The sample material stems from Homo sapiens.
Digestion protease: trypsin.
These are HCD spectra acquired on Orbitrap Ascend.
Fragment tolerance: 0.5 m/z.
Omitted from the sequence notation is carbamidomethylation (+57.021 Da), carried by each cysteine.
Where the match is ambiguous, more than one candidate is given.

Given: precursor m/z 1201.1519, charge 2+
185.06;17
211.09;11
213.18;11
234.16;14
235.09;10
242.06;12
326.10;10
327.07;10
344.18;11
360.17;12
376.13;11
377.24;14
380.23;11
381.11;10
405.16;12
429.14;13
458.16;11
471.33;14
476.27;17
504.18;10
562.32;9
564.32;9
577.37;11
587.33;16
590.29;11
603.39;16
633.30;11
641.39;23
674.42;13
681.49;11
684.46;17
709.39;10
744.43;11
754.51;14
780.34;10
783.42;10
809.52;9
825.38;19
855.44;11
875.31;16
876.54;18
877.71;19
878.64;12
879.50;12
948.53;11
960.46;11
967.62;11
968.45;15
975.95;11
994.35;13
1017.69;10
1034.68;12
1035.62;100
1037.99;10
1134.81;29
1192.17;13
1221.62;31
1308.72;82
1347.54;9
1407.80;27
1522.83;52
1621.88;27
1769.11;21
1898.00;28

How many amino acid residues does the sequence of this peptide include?
Length: 23 residues.

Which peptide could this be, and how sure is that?
GIAYVEFVDVSSVPLAIGLTGQR(+10.01)
ID confidence: 99%

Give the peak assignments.
185.06 [y1]; 242.06 [b3]; 377.24 [a4]; 405.16 [b4]; 471.33 [y4]; 476.27 [a5]; 504.18 [b5]; 633.30 [b6]; 641.39 [y6]; 754.51 [y7]; 780.34 [b7]; 825.38 [y8]; 994.35 [b9]; 1035.62 [y10]; 1134.81 [y11]; 1192.17 [prec-H2O^2]; 1221.62 [y12]; 1308.72 [y13]; 1407.80 [y14]; 1522.83 [y15]; 1621.88 [y16]; 1769.11 [y17]; 1898.00 [y18]

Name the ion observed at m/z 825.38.
mz=825.38; ion=y8; description=the last 8 residues (AIGLTGQR), charge 1+

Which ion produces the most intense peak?
Peak at m/z 1035.62, assigned y10: the last 10 residues (PLAIGLTGQR), charge 1+.

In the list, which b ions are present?
b3, b4, b5, b6, b7 and b9.

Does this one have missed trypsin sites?
Missed cleavages: none.